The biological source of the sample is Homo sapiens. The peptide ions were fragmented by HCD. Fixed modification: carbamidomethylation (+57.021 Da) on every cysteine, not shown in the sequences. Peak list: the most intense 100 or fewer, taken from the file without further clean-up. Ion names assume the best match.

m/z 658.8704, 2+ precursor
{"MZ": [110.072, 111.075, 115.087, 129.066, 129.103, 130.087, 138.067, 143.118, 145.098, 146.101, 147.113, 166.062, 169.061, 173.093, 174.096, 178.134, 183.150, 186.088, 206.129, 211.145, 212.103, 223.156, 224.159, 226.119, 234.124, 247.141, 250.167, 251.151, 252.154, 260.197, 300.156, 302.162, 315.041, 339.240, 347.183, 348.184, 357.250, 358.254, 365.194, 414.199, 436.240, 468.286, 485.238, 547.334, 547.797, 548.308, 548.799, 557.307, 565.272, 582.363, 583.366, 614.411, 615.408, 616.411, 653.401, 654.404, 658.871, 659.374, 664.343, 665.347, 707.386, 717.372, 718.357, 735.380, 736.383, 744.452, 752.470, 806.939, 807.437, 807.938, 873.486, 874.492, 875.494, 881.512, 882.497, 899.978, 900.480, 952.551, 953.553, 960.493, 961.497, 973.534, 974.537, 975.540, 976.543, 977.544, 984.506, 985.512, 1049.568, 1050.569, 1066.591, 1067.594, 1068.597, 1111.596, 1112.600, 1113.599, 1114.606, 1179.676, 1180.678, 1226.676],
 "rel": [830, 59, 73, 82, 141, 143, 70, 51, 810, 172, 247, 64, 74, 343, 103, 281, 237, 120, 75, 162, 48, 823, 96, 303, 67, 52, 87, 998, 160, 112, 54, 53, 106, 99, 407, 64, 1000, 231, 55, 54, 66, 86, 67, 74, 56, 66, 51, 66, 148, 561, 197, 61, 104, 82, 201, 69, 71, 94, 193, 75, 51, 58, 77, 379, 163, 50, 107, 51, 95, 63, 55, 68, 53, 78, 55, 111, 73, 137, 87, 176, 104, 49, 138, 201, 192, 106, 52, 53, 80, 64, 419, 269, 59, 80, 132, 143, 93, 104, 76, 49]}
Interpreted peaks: y_1 (147.11) | y_2 (260.20) | y_3 (357.25) | y_5 (582.36) | y_6 (653.40) | y_7 (752.47) | y_8 (881.51) | y_9 (952.55) | y_10 (1066.59) | y_11 (1179.68) | b_2 (251.15) | b_3 (365.19) | b_5 (565.27) | b_6 (664.34) | b_7 (735.38) | b_9 (960.49) | y_1-H2O (129.10) | y_1-NH3 (130.09) | y_3-H2O (339.24) | y_4-NH3 (468.29) | y_10-NH3 (1049.57) | b_3-H2O (347.18) | b_7-H2O (717.37) | b_7-NH3 (718.36) | a_2 (223.16) | a_7 (707.39) | precursor++ (658.87) | internal-PL-CO (183.15) | internal-NA (186.09) | internal-PL (211.15) | internal-PQ (226.12) | internal-AEV (300.16) | internal-NAEV (414.20) | H immonium (110.07) | H immonium isotope (111.08) | a_2 isotope (224.16) | b_2 isotope (252.15) | b_3-H2O isotope (348.18) | y_3 isotope (358.25) | y_5 isotope (583.37) | y_6 isotope (654.40) | precursor++ isotope (659.37) | b_6 isotope (665.35) | b_7 isotope (736.38) | y_9 isotope (953.55) | b_9 isotope (961.50) | y_10-NH3 isotope (1050.57) | y_10 isotope (1067.59) | y_10 2nd isotope (1068.60) | y_11 isotope (1180.68)
Plausible peptides:
1. HLNAEVAPQPLK (confidence 99%)
Modifications: none; Formula: C59H97N17O17; Monoisotopic mass: 1315.7248 Da; Precursor error: +1.1 ppm; Bond coverage: 10 of 11; Measured neutral mass: 1315.726 Da